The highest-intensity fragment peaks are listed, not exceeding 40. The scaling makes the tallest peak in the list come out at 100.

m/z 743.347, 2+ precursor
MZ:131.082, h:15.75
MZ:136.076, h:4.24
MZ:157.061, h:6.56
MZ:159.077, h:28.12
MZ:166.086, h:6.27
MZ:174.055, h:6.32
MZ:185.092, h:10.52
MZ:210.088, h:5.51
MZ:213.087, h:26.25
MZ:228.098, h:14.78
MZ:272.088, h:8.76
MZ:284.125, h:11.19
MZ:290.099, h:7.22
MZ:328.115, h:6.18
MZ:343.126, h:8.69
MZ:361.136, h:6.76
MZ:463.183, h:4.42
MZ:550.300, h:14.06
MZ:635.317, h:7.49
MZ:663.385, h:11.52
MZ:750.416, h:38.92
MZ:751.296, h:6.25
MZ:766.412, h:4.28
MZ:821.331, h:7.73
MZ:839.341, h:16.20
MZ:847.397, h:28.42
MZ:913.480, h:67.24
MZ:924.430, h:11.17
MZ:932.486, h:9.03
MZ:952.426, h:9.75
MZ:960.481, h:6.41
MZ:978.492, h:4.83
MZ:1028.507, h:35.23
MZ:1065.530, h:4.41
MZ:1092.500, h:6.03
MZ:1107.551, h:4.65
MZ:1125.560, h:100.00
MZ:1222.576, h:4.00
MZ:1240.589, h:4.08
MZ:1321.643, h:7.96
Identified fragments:
m/z 1125.560: y9
m/z 913.480: y7
m/z 750.416: y6
m/z 1028.507: y8
m/z 159.077: b2
m/z 213.087: int DP
m/z 131.082: a2
m/z 228.098: b3-H2O
m/z 550.300: y4
m/z 663.385: y5
m/z 185.092: int DP-CO
m/z 272.088: int SSD-H2O
m/z 343.126: b4-H2O
m/z 290.099: int SSD
m/z 361.136: b4
m/z 166.086: y1
m/z 328.115: int DPD
m/z 1092.500: b10
m/z 1107.551: y9-H2O
m/z 463.183: int PDYS
m/z 136.076: imm(Y)
m/z 1240.589: y10
m/z 1222.576: y10-H2O
Peptide: ASSDPDYSIRDLF - 0.99
Mods: none | Calculated mass: 1484.6783 Da | Backbone bonds with an ion: 10 of 12 | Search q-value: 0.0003 | Species: Caenorhabditis elegans | Observed mass: 1484.679 Da

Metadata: Organism of origin: Caenorhabditis elegans. Sample conditions: strain: syp-4::ha(ie29); gfp::cosa-1(meIs8); genotype: HA-tagged SYP-4, GFP-tagged COSA-1; material: meiotic nuclei from germline; time: young adult (48 hours after L1); medium: peptone-enriched nematode growth medium with E. coli OP50; treatment: bait: anti-HA antibody (SYP-4::HA); extract: anti-HA immunoprecipitation, in-gel digestion. Enzyme used for proteolysis: chymotrypsin.